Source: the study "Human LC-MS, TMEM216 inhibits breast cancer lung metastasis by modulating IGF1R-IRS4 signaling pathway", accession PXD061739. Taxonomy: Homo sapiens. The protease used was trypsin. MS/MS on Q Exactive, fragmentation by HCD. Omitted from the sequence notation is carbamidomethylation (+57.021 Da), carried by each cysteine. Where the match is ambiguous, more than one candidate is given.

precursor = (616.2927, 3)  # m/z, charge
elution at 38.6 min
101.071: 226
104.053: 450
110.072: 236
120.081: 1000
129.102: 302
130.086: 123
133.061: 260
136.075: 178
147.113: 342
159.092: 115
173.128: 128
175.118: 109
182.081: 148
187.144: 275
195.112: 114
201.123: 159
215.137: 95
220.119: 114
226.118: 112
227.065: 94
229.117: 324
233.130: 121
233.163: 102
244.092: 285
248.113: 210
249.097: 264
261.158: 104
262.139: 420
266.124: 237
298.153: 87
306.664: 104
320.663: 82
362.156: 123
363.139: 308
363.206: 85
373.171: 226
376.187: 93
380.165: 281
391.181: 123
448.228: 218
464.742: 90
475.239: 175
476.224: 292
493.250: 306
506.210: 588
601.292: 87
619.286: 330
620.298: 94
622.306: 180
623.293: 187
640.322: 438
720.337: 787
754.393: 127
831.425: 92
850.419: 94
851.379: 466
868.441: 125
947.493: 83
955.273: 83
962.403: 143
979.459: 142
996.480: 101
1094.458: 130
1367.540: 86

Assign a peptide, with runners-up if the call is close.
QHNIFLDQMTIDEDK
How sure: confident

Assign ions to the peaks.
147.113 is y1, 262.139 is y2, 391.181 is y3, 506.210 is y4, 619.286 is y5, 720.337 is y6, 851.379 is y7, 1094.458 is y9, 266.124 is b2, 380.165 is b3, 493.250 is b4, 640.322 is b5, 320.663 is b5++, 868.441 is b7, 996.480 is b8, 129.102 is y1-H2O, 130.086 is y1-NH3, 373.171 is y3-H2O, 601.292 is y5-H2O, 962.403 is y8-NH3, 248.113 is b2-H2O, 249.097 is b2-NH3, 362.156 is b3-H2O, 363.139 is b3-NH3, 475.239 is b4-H2O, 476.224 is b4-NH3, 622.306 is b5-H2O, 623.293 is b5-NH3, 850.419 is b7-H2O, 101.071 is a1, 187.144 is internal-TI-CO, 201.123 is internal-LD-CO, 215.137 is internal-TI, 229.117 is internal-LD, 233.163 is internal-IF-CO, 244.092 is internal-DQ, 261.158 is internal-IF, 376.187 is internal-FLD, 104.053 is imm. M, 110.072 is imm. H, 120.081 is imm. F

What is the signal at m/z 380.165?
That peak, m/z 380.165, is b3: the first 3 residues (QHN), charge 1+.

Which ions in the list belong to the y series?
y1, y2, y3, y4, y5, y6, y7 and y9.

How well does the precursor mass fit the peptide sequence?
The calculated value is m/z 616.2928, and the resulting error is -0.2 ppm.

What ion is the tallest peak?
m/z: 120.081 | Ion: imm. F | Description: the immonium ion of phenylalanine